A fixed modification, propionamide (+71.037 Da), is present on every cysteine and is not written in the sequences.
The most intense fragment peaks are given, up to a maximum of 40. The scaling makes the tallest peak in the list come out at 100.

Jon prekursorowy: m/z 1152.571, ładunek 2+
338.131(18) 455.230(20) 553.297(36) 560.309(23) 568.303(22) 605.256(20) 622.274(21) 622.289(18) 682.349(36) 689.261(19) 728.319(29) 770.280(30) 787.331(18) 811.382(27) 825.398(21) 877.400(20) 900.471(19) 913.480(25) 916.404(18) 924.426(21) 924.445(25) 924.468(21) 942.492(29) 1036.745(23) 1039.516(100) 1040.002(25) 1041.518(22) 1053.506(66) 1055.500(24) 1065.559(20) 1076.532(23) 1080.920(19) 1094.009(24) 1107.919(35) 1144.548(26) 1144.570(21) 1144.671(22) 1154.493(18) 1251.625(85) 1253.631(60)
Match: VQPEVEELEPAPSGPGQQVADK
Chance of being right: 90%
Mods: none | Share of listed intensity explained: 27% | Bonds covered: 6 of 21 | Organism: Homo sapiens | Observed mass: 2303.127 Da | Residues the ladder does not order: V1-V5, P10-Q17, Q18-K22
Fragment ions: 553.297 b5+, 560.309 y5+, 682.349 b6+, 811.382 b7+, 825.398 y8-NH3+, 924.468 b8+, 1053.506 b9+, 1251.625 y13+

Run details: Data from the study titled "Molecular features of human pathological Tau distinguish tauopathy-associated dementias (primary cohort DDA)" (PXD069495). The analysed material came from Homo sapiens. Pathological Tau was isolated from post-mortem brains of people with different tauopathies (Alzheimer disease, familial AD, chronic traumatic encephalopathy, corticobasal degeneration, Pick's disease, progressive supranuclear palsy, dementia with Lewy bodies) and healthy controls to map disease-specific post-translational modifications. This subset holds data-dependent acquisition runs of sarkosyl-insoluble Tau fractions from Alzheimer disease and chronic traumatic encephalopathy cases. Recorded for this sample: material: cerebral cortex; clinical group: chronic traumatic encephalopathy; extract: sarkosyl-insoluble fraction. The proteins were cleaved with trypsin. Note that the instrument was timsTOF Pro.